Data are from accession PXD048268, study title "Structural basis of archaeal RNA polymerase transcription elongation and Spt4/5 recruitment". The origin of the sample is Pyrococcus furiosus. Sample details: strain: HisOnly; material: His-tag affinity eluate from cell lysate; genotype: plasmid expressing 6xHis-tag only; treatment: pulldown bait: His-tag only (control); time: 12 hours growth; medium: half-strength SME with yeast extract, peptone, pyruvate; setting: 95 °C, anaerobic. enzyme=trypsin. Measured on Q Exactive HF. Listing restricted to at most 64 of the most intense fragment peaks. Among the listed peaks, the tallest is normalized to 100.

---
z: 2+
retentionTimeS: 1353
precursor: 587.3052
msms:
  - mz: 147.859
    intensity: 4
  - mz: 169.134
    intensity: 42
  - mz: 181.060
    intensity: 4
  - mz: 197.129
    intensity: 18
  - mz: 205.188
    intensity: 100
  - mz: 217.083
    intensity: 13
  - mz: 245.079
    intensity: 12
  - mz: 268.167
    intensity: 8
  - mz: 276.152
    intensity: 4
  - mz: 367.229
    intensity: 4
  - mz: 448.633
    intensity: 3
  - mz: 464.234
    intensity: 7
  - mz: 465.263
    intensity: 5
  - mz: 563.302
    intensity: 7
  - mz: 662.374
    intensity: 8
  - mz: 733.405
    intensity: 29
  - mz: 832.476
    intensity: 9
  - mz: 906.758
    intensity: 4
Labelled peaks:
- y2, 276.152
- y4, 464.234
- y5, 563.302
- y6, 662.374
- y7, 733.405
- y8, 832.476
- y9²⁺, 465.263
- b2, 245.079
- a2, 217.083
- int. PVA, 268.167
Best candidate: DEPVAVVSTEK
Chance of being right: 99%
Mass error: +2.9 ppm
Intensity explained: 36%
Cleavages seen: 7 of 10
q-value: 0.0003
Stretches of unproven order: D1-E2, S8-T9, E10-K11